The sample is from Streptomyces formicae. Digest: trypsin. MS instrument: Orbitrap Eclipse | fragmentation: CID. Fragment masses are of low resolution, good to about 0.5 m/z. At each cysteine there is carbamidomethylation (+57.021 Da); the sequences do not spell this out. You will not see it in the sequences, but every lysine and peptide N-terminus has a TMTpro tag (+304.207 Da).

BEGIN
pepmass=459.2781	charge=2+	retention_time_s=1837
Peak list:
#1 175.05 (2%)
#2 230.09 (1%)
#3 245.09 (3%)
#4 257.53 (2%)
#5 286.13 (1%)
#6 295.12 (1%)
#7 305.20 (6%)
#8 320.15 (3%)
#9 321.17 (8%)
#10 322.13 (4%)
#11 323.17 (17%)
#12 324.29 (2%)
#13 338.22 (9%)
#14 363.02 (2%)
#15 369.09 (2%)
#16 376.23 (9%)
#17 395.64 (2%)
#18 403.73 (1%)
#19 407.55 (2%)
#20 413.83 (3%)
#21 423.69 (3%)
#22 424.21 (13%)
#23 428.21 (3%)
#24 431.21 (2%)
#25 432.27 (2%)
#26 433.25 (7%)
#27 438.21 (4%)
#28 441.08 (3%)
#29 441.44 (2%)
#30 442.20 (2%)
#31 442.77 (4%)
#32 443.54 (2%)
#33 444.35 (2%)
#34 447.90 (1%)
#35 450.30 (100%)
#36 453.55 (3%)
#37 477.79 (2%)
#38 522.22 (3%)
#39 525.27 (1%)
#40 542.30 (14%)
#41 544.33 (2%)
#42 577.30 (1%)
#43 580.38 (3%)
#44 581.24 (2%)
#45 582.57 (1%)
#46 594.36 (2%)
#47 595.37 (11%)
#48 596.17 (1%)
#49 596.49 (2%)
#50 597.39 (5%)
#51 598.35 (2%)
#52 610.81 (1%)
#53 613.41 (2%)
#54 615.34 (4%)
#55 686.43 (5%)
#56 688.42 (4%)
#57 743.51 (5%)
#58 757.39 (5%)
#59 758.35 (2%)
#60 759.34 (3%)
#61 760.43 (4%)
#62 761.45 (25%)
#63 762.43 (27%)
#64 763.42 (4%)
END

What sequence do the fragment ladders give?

For precursor m/z 459.2781 and charge 2+: neutral mass 916.542 Da.

Beginning at a proton (1.007), read the b ions from the N-terminus:
b1 376.23: +375.22 = A with the terminal +304.21
b3 544.33: +168.10 = a mass that would fit A + P
b4 615.34: +71.01 = A
b5 686.43: +71.09 = A
b6 743.51: +57.08 = G
Between the last b ion and the whole peptide (MH+ - H2O): 156.03 = R

That gives A<168.10>AAGR; these steps do not settle the rest.

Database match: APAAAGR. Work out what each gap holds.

The gap of 168.10 is PA, calculated 168.090.
The whole peptide comes to 916.542 Da, against 916.542 measured.

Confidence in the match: 0.95
Explained peaks: 542.30: y6, 376.23: b1, 544.33: b3, 615.34: b4, 686.43: b5, 743.51: b6, 428.21: y5-NH3, 597.39: b4-H2O, 450.30: prec-H2O^2, 598.35: b4-H2O 13C